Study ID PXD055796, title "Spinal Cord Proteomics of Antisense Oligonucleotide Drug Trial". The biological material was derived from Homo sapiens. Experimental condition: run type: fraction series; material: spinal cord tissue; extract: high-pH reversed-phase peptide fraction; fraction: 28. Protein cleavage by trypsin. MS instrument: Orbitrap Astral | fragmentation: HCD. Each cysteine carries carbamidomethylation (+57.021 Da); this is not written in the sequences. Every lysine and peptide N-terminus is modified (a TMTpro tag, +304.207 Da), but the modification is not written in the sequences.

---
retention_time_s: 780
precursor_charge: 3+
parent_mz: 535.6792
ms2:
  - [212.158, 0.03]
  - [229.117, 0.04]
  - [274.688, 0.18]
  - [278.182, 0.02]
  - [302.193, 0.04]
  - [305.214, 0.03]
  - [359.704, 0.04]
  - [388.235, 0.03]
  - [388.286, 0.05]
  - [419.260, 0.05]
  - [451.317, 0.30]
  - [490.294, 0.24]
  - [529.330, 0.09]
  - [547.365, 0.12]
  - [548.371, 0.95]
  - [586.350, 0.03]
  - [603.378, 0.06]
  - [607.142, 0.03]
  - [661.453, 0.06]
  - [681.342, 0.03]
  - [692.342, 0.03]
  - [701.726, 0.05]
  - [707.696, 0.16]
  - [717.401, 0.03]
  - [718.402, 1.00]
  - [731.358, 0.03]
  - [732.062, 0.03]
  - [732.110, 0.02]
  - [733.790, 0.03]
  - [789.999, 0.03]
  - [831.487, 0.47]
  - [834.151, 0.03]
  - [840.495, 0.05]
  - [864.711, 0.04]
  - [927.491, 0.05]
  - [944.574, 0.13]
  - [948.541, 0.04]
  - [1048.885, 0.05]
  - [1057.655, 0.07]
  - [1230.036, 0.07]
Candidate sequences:
  NALDLLLPK | 0.99
Chemical formula: C62[13C]14H131N13[15N]4O19
Theoretical neutral mass: 1604.0158 Da
Explained intensity: 74%
Bond coverage: 8 of 8
Protein: Adenylosuccinate lyase (ADSL, P30566)
Species: Homo sapiens
Precursor neutral mass: 1604.016 Da
Stretches of unproven order: none
Identified fragments: y1 (451.317) | y2 (548.371) | y2²⁺ (274.688) | y3 (661.453) | b1 (419.260) | b2 (490.294) | b3 (603.378) | b4 (718.402) | b5 (831.487) | b6 (944.574) | b7 (1057.655) | b3-NH3 (586.350) | int LD (229.117) | cleaved tag (305.214)